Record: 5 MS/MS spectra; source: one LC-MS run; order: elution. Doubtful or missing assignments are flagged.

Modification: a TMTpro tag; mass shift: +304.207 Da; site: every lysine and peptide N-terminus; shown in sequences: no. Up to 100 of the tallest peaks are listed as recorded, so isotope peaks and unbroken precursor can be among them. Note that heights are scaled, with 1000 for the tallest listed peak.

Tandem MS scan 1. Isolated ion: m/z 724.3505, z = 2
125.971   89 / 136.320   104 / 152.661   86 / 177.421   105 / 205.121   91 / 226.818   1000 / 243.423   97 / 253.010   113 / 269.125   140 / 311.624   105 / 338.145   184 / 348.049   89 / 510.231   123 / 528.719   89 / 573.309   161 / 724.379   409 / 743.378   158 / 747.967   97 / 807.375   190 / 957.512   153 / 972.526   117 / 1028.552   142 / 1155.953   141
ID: unknown
Observed mass: 1446.686 Da

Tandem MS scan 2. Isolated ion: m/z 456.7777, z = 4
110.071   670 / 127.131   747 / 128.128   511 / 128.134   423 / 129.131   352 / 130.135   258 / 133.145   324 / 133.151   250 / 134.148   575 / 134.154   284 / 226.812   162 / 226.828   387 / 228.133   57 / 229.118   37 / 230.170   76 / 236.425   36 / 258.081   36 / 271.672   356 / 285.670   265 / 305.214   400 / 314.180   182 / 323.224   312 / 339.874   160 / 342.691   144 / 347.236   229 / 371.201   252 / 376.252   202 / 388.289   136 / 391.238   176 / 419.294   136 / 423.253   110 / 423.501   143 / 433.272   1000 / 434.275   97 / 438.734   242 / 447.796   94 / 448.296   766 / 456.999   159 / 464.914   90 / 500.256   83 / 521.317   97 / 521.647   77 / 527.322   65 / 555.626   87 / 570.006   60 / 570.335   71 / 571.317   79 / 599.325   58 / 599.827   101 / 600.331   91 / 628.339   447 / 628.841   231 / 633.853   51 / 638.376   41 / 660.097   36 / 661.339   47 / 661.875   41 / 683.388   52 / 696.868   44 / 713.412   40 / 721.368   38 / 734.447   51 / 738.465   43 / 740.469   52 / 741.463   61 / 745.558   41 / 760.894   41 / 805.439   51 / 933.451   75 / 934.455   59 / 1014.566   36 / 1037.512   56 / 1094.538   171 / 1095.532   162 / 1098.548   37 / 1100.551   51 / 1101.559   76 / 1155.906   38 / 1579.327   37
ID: unassigned
Observed mass: 1823.082 Da

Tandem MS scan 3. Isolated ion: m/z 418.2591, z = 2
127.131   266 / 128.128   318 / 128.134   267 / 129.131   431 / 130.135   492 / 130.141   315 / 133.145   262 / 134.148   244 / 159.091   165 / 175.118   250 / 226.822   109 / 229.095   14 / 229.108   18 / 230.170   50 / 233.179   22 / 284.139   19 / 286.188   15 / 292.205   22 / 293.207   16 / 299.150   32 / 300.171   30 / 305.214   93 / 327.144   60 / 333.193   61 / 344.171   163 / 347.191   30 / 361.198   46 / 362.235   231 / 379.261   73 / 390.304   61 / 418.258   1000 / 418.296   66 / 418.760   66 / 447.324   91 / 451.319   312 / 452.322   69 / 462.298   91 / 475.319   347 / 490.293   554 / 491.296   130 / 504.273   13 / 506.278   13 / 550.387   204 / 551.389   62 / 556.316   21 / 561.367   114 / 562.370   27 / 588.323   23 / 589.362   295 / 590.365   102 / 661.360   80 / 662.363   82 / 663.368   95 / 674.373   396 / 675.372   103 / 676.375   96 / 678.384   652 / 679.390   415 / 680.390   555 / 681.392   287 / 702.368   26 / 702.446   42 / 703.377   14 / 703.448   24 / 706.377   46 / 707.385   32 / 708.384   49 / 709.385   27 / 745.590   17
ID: no peptide assigned
Observed mass: 834.504 Da

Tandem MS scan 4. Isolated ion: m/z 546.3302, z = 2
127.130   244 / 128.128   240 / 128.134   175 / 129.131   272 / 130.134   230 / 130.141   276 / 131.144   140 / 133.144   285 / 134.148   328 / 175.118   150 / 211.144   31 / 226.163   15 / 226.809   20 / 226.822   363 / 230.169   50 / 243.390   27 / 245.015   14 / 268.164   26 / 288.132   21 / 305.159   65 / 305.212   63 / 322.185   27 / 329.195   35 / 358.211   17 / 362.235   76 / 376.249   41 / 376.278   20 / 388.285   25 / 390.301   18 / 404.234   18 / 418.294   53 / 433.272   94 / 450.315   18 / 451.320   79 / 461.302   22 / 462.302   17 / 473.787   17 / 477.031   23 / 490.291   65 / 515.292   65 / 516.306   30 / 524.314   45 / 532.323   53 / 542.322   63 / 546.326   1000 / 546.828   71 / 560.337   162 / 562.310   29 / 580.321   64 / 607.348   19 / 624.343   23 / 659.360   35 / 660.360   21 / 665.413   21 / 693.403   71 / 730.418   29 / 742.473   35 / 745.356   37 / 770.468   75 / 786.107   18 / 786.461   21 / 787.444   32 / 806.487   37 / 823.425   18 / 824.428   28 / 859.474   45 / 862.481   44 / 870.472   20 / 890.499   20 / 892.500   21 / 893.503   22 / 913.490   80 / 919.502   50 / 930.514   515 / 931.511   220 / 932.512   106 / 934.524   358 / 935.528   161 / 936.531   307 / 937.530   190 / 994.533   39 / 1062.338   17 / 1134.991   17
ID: no reliable match
Observed mass: 1090.646 Da

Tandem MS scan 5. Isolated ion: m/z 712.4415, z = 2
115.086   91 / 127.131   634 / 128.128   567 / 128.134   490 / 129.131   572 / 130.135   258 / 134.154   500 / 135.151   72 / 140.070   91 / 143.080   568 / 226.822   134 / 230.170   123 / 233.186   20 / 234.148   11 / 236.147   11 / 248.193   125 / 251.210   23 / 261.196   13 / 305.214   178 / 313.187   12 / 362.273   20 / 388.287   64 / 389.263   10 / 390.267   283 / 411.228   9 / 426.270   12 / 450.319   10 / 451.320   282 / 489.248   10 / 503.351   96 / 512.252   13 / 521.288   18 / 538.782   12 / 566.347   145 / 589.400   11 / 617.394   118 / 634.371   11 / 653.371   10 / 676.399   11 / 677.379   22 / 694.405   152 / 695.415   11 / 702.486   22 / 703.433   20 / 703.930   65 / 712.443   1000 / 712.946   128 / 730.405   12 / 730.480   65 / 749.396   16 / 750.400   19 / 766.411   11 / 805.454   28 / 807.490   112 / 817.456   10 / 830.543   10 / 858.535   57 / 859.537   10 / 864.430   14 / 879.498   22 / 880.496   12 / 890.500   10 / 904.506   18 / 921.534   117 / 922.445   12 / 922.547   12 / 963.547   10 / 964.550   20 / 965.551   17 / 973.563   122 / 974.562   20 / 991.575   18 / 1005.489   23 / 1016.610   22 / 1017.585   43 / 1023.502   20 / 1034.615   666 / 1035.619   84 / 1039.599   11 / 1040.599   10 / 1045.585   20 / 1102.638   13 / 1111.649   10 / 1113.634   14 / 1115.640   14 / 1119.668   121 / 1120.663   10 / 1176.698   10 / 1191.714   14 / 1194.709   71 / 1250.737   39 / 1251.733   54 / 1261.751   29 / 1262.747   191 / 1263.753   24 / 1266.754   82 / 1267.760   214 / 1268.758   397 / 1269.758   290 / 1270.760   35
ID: none found
Observed mass: 1422.868 Da

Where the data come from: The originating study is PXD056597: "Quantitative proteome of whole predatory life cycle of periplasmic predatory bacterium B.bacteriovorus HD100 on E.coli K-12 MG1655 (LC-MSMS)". The specimen is from Bdellovibrio bacteriovorus HD100. Sample details: strain: HD100 and K-12 MG1655; material: cell pellet; genotype: wild type; medium: Ca/HEPES buffer. Protease used: trypsin. Tandem mass spectra were obtained on Orbitrap Fusion Lumos.